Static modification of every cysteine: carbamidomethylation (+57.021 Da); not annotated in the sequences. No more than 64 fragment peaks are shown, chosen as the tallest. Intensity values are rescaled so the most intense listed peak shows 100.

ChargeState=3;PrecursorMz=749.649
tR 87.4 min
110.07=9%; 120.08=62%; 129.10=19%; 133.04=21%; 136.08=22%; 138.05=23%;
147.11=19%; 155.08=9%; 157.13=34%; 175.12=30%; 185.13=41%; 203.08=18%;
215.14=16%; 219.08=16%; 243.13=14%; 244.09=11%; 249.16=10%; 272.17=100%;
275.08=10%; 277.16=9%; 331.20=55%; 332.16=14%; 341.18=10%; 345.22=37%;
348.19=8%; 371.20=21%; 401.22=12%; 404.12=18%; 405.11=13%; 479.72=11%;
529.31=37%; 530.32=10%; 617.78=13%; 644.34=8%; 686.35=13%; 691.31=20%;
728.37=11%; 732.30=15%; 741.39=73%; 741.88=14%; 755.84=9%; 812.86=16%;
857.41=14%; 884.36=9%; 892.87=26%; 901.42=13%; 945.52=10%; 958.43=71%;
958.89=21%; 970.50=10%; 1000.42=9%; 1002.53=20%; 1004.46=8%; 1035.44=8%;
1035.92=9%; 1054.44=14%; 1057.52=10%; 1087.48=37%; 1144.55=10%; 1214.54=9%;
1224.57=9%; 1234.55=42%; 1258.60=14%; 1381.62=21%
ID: IAM(ox)MCNEFFEGCPDKEPR
Probability: 0.75
Runners-up: IAMM(ox)CNEFFEGCPDKEPR [0.20]
Protein's organism: Mus musculus
Observed mass: 2245.925 Da
Ion assignments for the first candidate: immonium F (120.08) | immonium C(cam) (133.04) | a_2 (157.13) | y_1 (175.12) | b_2 (185.13) | internal AM(ox) (219.08) | internal NE (244.09) | y_2 (272.17) | internal CN (275.08) | b_3 (332.16) | internal PDK (341.18) | y_6(2+) (371.20) | y_3 (401.22) | internal CNE (404.12) | y_8(2+) (479.72) | y_4 (529.31) | y_10(2+) (617.78) | y_5 (644.34) | y_11(2+) (691.31) | y_6 (741.39) | y_12(2+) (755.84) | y_13(2+) (812.86) | y_14-NH3(2+) (884.36) | y_14(2+) (892.87) | y_7 (901.42) | y_8 (958.43) | y_9 (1087.48) | y_10 (1234.55) | y_11 (1381.62)

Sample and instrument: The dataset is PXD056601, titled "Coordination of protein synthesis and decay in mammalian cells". Biological source: Mus musculus. The protease here was trypsin. Data were collected with HCD fragmentation on Orbitrap Exploris 480.